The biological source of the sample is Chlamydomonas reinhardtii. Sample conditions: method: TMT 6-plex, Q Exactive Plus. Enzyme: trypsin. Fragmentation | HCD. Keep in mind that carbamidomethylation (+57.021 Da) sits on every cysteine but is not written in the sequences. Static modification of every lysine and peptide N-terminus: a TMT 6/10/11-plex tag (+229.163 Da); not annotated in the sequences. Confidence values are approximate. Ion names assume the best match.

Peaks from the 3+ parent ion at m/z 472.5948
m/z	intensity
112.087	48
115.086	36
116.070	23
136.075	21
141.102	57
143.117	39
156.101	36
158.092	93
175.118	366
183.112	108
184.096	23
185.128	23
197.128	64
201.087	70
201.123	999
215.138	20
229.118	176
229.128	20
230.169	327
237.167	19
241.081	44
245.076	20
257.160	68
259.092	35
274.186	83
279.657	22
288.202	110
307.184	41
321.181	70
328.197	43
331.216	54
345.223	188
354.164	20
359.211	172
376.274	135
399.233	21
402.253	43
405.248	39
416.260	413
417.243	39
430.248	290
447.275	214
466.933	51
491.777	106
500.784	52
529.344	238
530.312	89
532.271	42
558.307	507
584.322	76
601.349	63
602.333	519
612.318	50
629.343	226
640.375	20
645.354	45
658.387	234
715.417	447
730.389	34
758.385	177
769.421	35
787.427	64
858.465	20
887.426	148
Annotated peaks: 112.09: imm R-NH3, 158.09: y1-NH3, 175.12: y1, 185.13: LA internal, 201.09: AE internal, 230.17: intact tag, 241.08: EE-H2O internal, 257.16: y2-NH3, 259.09: EE internal, 274.19: y2, 321.18: y6-NH3++, 328.20: y3-NH3, 331.22: a1, 345.22: y3, 359.21: b1, 399.23: y4-NH3, 402.25: a2, 416.26: y4, 430.25: b2, 529.34: y5, 530.31: a3, 558.31: b3, 601.35: a4, 612.32: b4-NH3, 629.34: b4, 640.38: y6-H2O, 658.39: y6, 730.39: a5, 758.39: b5, 769.42: y7-H2O, 787.43: y7, 858.47: y8, 887.43: b6
Possible identities:
#1 EAQAEELAAVR (confidence 99%)
Calculated monoisotopic mass: 1414.7619 Da
Mass error: +0.5 ppm
Share of listed intensity explained: 55%
Source protein: Nucleotide exchange factor Fes1 domain-containing protein (CHLRE_09g397512v5, A0A2K3DEQ0)
Location: 336-346
Measured neutral mass: 1414.763 Da